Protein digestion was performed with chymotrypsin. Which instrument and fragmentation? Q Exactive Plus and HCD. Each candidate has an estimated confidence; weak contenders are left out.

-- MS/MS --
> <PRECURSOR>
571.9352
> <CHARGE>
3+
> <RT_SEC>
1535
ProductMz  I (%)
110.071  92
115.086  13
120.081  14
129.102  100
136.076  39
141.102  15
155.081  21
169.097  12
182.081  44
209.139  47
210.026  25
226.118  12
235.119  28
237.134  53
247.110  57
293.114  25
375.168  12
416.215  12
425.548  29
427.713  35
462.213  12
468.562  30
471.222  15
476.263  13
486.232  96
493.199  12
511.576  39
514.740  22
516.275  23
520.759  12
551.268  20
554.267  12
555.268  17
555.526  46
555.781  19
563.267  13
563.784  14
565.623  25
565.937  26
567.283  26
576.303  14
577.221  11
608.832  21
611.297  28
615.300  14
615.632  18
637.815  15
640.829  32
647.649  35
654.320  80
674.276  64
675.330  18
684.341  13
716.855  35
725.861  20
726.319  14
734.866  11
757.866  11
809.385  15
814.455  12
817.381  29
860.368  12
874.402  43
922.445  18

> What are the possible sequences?
HVKMDDKSVPHEEY (firm, 99%)

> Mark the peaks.
y1 182.081, y4 577.221, y5 674.276, y7 860.368, b2 237.134, b5 611.297, b6 726.319, b7++ 427.713, b8++ 471.222, b9++ 520.759, b11++ 637.815, y2-H2O 293.114, y8-NH3++ 486.232, b8-H2O++ 462.213, b13-H2O++ 757.866, a2 209.139, parent-H2O+++ 565.937, internal KMD 375.168, internal PHEE 493.199, H immonium 110.071, Y immonium 136.076